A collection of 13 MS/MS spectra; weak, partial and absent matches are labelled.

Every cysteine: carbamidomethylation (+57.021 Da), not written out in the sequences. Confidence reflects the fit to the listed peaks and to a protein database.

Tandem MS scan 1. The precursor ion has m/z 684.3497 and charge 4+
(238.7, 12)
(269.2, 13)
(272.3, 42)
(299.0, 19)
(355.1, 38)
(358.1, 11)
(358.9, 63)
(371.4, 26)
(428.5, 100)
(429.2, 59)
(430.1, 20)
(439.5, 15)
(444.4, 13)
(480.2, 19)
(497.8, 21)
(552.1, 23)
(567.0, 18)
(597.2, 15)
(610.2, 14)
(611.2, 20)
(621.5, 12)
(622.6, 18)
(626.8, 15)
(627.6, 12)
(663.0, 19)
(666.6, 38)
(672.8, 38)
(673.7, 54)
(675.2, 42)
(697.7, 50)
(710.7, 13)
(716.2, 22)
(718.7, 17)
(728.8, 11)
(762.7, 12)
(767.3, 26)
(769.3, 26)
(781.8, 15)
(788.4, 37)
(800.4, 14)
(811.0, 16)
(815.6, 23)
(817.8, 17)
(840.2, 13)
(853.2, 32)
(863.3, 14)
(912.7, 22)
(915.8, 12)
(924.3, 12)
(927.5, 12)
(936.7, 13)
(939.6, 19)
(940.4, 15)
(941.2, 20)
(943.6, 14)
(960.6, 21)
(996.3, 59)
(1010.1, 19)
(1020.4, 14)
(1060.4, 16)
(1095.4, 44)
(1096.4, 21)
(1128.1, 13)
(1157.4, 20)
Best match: T[Phospho]ASTVGQLALQQAAAAAASGAVAPATASAK
Probability correct: 55%
Could also be: TAS[Phospho]TVGQLALQQAAAAAASGAVAPATASAK, probability 20%; TAST[Phospho]VGQLALQQAAAAAASGAVAPATASAK, probability 15%
Precursor neutral mass: 2733.370 Da
Ions assigned for the leading candidate:
  358.9 y8++
  697.7 b15-H3PO4++
  853.2 b18++
  815.6 y9+
  716.2 y8+
  960.6 b21++
  1010.1 b22++
  622.6 y15++
  781.8 b16++
  597.2 b6+
  943.6 y11+
  728.8 y18++

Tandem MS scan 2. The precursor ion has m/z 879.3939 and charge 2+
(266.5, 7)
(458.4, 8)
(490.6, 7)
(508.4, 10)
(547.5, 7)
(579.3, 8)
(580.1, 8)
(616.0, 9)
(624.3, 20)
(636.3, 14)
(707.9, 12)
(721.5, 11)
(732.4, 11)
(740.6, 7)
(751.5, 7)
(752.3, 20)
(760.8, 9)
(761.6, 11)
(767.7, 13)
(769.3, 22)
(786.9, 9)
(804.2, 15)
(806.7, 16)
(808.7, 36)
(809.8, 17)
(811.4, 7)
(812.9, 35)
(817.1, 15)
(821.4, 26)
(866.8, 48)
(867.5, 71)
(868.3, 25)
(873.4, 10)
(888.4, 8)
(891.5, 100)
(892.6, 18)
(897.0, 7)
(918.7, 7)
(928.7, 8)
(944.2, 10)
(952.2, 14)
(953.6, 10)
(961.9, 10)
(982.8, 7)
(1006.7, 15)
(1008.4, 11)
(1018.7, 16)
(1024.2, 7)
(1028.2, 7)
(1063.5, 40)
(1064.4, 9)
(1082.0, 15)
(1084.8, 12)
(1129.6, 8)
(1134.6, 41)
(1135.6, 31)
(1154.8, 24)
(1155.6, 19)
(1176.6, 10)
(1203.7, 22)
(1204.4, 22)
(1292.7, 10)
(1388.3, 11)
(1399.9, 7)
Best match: TS[Phospho]LNGAAGDPGLGTSFGR
Probability correct: 60%
Could also be: T[Phospho]SLNGAAGDPGLGTSFGR, probability 30%
Precursor neutral mass: 1756.773 Da
Ions assigned for the leading candidate:
  891.5 y9+
  867.5 b9+
  1134.6 y12+ or b12+
  1063.5 y11+
  868.3 b9+ iso1
  752.3 b8+
  624.3 b6+ or y6+
  892.6 y9+ iso1
  1292.7 b14+
  1064.4 y11+ iso1

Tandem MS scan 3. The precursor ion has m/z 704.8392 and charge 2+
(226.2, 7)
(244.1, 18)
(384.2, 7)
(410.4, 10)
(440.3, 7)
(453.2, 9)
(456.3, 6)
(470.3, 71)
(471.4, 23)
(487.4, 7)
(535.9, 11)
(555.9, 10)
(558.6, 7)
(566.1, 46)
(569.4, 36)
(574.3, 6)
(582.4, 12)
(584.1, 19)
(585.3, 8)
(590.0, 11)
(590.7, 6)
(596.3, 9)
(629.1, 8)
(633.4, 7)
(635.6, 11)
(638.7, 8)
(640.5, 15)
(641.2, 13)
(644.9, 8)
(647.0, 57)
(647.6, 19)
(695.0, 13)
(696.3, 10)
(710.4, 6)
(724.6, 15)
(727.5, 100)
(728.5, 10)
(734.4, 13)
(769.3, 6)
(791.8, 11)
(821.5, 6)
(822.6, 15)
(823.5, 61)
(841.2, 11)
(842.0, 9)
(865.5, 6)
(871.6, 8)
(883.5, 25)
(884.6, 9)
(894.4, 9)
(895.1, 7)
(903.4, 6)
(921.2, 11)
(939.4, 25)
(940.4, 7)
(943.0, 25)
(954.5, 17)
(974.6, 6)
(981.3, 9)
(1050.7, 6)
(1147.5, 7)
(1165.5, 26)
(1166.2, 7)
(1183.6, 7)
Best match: LS[Phospho]SSAGVSAVPEPK
Probability correct: 35%
Could also be: LSS[Phospho]SAGVSAVPEPK, probability 35%; LSSS[Phospho]AGVSAVPEPK, probability 25%
Precursor neutral mass: 1407.664 Da
Ions assigned for the leading candidate:
  727.5 y7+
  470.3 y4+
  569.4 y5+
  1165.5 b12+
  883.5 y9+
  939.4 b10+
  471.4 y4+ iso1
  244.1 y2+
  954.5 y10+
  640.5 y6+
  728.5 y7+ iso1
  555.9 y12-H2O++
  453.2 y4-NH3+
  884.6 y9+ iso1
  1147.5 b12-H2O+
  226.2 y2-H2O+
  940.4 b10+ iso1
  769.3 b8+
  710.4 y7-NH3+
  865.5 y9-H2O+

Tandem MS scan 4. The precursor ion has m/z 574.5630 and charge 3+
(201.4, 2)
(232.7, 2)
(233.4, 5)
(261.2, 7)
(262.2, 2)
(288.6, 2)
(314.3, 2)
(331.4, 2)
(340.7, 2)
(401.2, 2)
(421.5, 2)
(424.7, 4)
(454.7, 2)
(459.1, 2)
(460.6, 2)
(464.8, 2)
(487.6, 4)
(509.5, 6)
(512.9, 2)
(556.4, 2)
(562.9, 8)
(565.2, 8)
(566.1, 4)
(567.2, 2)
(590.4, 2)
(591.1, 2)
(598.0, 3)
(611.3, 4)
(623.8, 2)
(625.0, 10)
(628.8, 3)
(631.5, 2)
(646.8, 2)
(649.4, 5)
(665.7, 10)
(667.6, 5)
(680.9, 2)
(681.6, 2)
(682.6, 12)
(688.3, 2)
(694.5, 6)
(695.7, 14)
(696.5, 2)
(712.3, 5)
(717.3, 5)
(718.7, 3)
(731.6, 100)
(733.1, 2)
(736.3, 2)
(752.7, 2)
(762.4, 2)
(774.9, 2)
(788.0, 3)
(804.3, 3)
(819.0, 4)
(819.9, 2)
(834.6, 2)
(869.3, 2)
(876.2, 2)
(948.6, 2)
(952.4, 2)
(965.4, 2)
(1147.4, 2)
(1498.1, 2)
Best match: FLAGSS[Phospho]DSDSDNDRR
Probability correct: 50%
Could also be: FLAGSSDSDS[Phospho]DNDRR, probability 25%; FLAGSSDS[Phospho]DSDNDRR, probability 15%; FLAGS[Phospho]SDSDSDNDRR, probability 10%
Precursor neutral mass: 1720.667 Da
Ions assigned for the leading candidate:
  731.6 y13++
  695.7 y12++
  682.6 y13-H3PO4++
  625.0 b6-H2O+
  261.2 b2+
  788.0 y14++

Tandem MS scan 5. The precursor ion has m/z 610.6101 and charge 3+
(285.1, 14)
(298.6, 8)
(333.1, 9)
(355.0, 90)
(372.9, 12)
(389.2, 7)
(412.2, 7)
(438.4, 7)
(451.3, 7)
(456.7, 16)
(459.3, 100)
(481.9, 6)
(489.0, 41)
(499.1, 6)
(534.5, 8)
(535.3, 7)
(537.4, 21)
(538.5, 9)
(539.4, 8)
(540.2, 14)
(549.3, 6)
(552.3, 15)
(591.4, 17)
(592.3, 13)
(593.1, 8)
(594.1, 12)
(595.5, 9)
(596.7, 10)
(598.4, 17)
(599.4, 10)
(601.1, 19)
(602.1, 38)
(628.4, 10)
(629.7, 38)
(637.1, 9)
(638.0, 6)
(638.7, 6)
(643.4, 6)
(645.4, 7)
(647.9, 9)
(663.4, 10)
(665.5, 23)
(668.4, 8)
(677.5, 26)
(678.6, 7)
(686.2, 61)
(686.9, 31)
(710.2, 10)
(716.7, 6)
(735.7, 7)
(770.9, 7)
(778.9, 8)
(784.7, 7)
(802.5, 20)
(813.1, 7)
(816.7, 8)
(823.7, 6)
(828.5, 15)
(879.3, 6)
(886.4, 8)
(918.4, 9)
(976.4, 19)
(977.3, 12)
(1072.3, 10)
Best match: AST[Phospho]PHAADSPGDALGQVR
Probability correct: 50%
Could also be: ASTPHAADS[Phospho]PGDALGQVR, probability 25%; AS[Phospho]TPHAADSPGDALGQVR, probability 20%
Precursor neutral mass: 1828.808 Da
Ions assigned for the leading candidate:
  459.3 y4+
  686.2 b14++
  629.7 b13++
  677.5 b14-H2O++
  456.7 y9++
  828.5 b17++
  594.1 b12++
  1072.3 b11+
  918.4 b9+
  778.9 b16++
  645.4 b6+
  643.4 y6+

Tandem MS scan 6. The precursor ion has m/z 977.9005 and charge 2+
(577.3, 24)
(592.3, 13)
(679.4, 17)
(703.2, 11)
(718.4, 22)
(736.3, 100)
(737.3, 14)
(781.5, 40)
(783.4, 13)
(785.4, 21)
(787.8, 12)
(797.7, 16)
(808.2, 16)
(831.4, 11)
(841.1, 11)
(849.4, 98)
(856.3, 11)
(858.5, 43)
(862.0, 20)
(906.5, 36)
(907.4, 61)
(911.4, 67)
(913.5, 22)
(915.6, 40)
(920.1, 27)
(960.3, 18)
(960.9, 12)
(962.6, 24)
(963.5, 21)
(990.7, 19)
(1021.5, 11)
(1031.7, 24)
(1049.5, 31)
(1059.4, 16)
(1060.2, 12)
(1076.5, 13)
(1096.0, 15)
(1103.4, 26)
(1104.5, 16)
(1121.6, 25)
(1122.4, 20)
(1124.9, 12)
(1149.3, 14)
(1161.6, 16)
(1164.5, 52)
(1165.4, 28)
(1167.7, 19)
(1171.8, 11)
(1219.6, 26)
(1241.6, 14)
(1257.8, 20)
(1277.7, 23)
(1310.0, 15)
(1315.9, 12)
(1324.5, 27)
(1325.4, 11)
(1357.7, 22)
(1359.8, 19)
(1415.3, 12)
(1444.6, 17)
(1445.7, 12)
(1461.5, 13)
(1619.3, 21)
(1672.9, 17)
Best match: T[Phospho]TIDS[Phospho]LDSLLGSSGEGDK
Probability correct: 50%
Could also be: TT[Phospho]IDS[Phospho]LDSLLGSSGEGDK, probability 40%; T[Phospho]T[Phospho]IDSLDSLLGSSGEGDK, probability 10%
Precursor neutral mass: 1953.786 Da
Ions assigned for the leading candidate:
  736.3 y8+
  849.4 y9+
  1164.5 y12+
  906.5 b7+
  1049.5 y11+
  1165.4 y12+ iso1
  1219.6 b10+
  1121.6 b10-H3PO4+
  962.6 y10+
  1277.7 y13+
  718.4 y8-H2O+
  1122.4 b10-H3PO4+ iso1
  1444.6 y14+
  1672.9 y16+
  679.4 y7+
  808.2 b7-H3PO4+
  737.3 y8+ iso1
  592.3 y6+
  1445.7 y14+ iso1
  831.4 y9-H2O+

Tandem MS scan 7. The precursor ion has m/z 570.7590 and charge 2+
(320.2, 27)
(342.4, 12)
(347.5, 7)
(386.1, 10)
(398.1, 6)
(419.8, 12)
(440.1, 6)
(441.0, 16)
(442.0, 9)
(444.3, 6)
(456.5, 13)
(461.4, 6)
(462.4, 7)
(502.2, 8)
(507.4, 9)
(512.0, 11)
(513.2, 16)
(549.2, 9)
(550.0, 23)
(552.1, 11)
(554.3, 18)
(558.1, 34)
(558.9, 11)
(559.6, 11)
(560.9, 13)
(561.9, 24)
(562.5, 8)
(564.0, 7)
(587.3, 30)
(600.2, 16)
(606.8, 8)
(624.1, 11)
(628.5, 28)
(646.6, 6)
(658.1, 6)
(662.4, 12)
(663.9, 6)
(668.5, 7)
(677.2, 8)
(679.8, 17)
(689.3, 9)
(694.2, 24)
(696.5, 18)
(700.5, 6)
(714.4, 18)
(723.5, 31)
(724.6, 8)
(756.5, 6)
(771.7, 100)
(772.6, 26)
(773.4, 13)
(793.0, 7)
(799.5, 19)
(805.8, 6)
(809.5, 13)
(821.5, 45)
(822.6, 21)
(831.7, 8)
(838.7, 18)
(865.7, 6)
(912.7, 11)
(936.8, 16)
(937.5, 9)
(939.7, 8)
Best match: GM[Oxidation]DPGLLVS[Phospho]R
Probability correct: 99%
Could also be: none close
Precursor neutral mass: 1139.503 Da
Ions assigned:
  821.5 y7+
  723.5 y7-H3PO4+
  587.3 b6+
  320.2 b3+
  561.9 precursor-H2O++
  822.6 y7+ iso1
  799.5 b8+
  554.3 y4+
  838.7 y8-H3PO4+
  700.5 b7+

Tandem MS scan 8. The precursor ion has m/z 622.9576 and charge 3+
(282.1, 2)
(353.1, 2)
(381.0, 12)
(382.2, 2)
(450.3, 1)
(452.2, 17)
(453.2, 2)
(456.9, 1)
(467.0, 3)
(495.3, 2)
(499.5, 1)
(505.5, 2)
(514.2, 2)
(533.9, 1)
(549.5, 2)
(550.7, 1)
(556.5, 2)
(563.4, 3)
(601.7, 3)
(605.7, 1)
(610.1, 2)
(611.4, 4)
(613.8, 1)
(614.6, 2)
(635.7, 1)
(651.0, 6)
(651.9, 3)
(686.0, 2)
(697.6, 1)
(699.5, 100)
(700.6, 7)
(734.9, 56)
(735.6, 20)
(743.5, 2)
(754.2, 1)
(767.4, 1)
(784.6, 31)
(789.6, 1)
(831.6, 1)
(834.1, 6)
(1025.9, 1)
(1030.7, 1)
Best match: EAVVAPVTS[Phospho]TQDEERR
Probability correct: 85%
Could also be: EAVVAPVTST[Phospho]QDEERR, probability 10%
Precursor neutral mass: 1865.851 Da
Ions assigned for the leading candidate:
  699.5 y11++
  734.9 y12++
  784.6 y13++
  452.2 b5-H2O+
  381.0 b4-H2O+
  834.1 y14++
  382.2 b4-H2O+ iso1
  556.5 y14+++
  453.2 b5-H2O+ iso1
  686.0 y12-H3PO4++

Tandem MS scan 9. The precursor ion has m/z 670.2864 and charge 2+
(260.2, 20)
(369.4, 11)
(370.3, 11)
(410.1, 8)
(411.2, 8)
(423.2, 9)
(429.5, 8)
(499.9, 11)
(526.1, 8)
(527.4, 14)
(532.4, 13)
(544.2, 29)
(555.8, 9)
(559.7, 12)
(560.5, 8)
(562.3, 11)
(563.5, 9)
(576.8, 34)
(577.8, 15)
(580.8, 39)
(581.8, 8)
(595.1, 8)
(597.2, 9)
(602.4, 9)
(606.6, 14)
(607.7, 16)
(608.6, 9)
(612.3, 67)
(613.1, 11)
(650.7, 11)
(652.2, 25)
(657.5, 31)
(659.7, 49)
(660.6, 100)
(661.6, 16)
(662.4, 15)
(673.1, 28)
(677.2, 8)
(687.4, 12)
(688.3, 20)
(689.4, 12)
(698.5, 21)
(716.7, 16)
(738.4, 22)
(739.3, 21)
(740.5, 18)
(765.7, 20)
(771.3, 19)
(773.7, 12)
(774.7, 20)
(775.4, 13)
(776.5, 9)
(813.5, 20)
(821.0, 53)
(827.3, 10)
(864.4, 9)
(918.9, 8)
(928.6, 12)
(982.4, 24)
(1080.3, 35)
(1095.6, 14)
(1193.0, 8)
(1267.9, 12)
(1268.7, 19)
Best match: [Acetyl]-S[Phospho]DSDDEPLVLK
Probability correct: 80%
Could also be: [Acetyl]-SDS[Phospho]DDEPLVLK, probability 15%
Precursor neutral mass: 1338.558 Da
Ions assigned for the leading candidate:
  1080.3 b9+
  544.2 b5-H3PO4+
  982.4 b9-H3PO4+
  698.5 y6+
  813.5 y7+
  260.2 y2+
  771.3 b6+
  1095.6 b10-H3PO4+
  928.6 y8+

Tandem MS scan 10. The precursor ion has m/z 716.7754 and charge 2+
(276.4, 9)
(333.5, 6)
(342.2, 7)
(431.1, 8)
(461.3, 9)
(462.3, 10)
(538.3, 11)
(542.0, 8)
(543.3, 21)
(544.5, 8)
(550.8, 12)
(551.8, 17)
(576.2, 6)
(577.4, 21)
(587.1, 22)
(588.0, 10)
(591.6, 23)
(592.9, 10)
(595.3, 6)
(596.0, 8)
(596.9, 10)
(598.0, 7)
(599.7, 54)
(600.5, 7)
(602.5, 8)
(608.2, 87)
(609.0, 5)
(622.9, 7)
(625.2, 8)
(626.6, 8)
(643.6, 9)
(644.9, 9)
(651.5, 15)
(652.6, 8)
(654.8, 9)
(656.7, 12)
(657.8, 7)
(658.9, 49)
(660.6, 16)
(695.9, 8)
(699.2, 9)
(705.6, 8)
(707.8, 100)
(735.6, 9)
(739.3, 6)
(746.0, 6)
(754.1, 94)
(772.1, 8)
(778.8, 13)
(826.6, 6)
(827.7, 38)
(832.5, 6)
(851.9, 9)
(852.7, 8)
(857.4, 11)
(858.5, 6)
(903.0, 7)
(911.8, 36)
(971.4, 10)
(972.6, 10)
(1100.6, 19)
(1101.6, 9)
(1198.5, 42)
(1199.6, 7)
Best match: M[Oxidation]SPEDS[Phospho]IDWTR
Probability correct: 99%
Could also be: none close
Precursor neutral mass: 1431.536 Da
Ions assigned:
  707.8 precursor-H2O++
  599.7 y9++
  1198.5 y9+
  577.4 y4+
  1100.6 y9-H3PO4+
  857.4 y6+
  971.4 b8+
  462.3 y3+
  461.3 b4+
  276.4 y2+
  643.6 y10++
  1199.6 y9+ iso1
  858.5 y6+ iso1
  576.2 b5+

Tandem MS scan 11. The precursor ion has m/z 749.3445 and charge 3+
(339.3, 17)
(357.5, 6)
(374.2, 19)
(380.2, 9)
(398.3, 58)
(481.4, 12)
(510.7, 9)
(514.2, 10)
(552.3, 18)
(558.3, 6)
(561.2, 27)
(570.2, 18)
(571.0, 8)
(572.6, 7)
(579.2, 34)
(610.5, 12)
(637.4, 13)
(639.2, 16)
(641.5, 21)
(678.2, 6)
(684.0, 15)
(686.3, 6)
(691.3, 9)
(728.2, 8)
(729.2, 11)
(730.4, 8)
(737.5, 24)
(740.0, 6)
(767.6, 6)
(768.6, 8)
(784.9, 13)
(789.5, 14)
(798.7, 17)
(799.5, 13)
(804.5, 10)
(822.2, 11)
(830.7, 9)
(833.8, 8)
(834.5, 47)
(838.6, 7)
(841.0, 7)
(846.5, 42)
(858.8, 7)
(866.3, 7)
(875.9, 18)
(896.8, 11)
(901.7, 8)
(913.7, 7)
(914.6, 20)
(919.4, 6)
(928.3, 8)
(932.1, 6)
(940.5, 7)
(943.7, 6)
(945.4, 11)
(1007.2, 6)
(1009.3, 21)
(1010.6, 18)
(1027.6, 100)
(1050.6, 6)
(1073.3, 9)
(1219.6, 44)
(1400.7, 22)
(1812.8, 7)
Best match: EVQPNAQFLPM[Oxidation]EPVAT[Phospho]PPGQ
Probability correct: 90%
Could also be: none close
Precursor neutral mass: 2245.012 Da
Ions assigned:
  1027.6 b9+
  398.3 y4+
  834.5 b15++
  1219.6 y11+
  846.5 y8+
  579.2 y5+
  1400.7 b12+
  914.6 b8+
  1010.6 b9-NH3+
  875.9 b16-H3PO4++
  552.3 y6-H3PO4+
  339.3 b3-H2O+
  481.4 y5-H3PO4+
  380.2 y4-H2O+
  1050.6 b19++
  767.6 b7+

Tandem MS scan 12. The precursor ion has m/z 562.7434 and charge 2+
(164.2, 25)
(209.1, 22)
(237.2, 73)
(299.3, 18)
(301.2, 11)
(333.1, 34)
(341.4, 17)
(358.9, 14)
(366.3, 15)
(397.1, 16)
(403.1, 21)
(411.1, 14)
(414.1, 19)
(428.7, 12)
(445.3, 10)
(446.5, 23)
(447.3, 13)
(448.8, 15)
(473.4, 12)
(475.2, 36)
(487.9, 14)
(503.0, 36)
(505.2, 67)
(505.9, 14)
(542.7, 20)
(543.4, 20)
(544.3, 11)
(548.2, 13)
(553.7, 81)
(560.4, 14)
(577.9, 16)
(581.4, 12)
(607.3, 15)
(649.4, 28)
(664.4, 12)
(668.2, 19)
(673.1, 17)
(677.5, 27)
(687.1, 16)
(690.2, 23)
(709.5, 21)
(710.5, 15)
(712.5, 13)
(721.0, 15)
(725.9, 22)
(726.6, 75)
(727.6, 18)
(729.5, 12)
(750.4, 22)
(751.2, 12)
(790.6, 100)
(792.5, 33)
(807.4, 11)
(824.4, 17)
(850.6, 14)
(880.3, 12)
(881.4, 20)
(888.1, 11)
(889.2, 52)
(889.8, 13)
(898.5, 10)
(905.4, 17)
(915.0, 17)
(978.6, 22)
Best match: HVM[Oxidation]T[Phospho]NLGEK
Probability correct: 99%
Could also be: none close
Precursor neutral mass: 1123.472 Da
Ions assigned:
  790.6 y7-H3PO4+
  553.7 precursor-H2O++
  237.2 b2+
  333.1 y3+
  792.5 b6+
  446.5 y4+
  978.6 b8+
  543.4 y5-NH3+
  366.3 b3-H2O+
  560.4 y5+
  581.4 b5-H3PO4+

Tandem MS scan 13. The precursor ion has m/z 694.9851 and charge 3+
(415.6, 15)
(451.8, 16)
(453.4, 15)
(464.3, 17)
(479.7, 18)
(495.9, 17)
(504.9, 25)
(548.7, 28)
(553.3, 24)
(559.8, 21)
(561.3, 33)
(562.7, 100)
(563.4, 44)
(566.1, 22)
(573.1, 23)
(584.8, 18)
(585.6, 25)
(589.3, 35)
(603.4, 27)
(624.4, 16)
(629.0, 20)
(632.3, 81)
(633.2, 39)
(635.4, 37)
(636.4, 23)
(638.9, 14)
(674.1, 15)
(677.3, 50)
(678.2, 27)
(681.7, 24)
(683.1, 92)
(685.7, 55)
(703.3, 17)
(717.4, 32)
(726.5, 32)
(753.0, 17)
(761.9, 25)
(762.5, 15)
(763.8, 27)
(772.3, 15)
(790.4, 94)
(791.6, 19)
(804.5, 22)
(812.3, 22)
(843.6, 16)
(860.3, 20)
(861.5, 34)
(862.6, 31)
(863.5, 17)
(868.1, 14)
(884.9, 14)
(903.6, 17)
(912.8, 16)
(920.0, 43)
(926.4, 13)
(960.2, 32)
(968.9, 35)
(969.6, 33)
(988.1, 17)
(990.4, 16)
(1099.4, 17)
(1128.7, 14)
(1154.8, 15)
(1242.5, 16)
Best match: DIHLDS[Phospho]VTGGM[Oxidation]ASAATEALK
Probability correct: 55%
Could also be: DIHLDSVT[Phospho]GGM[Oxidation]ASAATEALK, probability 45%
Precursor neutral mass: 2081.933 Da
Ions assigned for the leading candidate:
  562.7 b11-H3PO4++
  790.4 y8+
  632.3 y6+
  677.3 b14-H3PO4++
  920.0 b19-H3PO4++
  633.2 y6+ iso1
  968.9 b19++
  861.5 y9+
  561.3 y5+
  726.5 b14++
  717.4 b14-H2O++
  504.9 y10++
  761.9 b15++
  812.3 b16++
  860.3 b7+
  903.6 b18-H2O++
  703.3 y7+
  753.0 b15-H2O++
  912.8 b18++

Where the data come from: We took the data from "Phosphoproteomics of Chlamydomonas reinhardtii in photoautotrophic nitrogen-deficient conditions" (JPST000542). The study asks which phosphorylation events depend on the kinase TAR1 in Chlamydomonas reinhardtii under photoautotrophic nitrogen-deficient conditions with air containing 5% CO2. Wild type, the tar1-1 mutant and a third line (C1, probably a complemented line) were sampled at 0, 0.5 and 6 h, with four replicates each, for phosphoproteomics. The protease used was trypsin. Instrument used: LTQ Orbitrap. Fragments were measured at unit resolution, so match them within 0.5 m/z.